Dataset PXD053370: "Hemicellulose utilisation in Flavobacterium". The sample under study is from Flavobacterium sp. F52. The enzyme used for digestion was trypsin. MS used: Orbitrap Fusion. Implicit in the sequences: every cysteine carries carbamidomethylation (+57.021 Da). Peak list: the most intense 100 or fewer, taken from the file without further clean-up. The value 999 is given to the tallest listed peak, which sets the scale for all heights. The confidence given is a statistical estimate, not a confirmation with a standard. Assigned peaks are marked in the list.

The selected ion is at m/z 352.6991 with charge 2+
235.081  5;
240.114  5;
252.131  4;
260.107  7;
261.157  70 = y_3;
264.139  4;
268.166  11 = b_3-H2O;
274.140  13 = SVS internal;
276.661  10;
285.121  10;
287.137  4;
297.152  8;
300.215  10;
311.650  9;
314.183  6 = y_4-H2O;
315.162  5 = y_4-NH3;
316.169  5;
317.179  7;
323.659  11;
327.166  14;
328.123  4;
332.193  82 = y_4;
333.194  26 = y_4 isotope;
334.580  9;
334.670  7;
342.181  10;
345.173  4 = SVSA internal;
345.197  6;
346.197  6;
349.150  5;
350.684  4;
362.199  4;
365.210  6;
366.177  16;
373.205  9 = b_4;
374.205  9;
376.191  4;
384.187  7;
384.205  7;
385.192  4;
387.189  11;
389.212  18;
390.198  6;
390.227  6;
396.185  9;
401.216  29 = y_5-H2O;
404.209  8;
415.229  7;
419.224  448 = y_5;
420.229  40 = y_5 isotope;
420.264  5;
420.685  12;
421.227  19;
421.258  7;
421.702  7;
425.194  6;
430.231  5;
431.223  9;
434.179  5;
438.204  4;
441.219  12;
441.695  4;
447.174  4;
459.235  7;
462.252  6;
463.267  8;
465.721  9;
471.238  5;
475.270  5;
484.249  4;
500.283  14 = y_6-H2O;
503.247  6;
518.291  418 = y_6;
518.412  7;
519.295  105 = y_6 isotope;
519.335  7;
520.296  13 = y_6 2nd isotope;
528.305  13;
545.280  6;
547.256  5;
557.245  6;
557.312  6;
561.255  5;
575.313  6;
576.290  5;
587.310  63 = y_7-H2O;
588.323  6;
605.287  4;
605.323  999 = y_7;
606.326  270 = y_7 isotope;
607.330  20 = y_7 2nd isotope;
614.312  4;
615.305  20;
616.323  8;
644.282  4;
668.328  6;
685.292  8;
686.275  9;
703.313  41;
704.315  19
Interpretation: VSVSAGGK [0.99]
Modified residues: none
Precursor mass error: -4.0 ppm
Intensity explained: 81%
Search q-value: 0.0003
Observed mass: 703.384 Da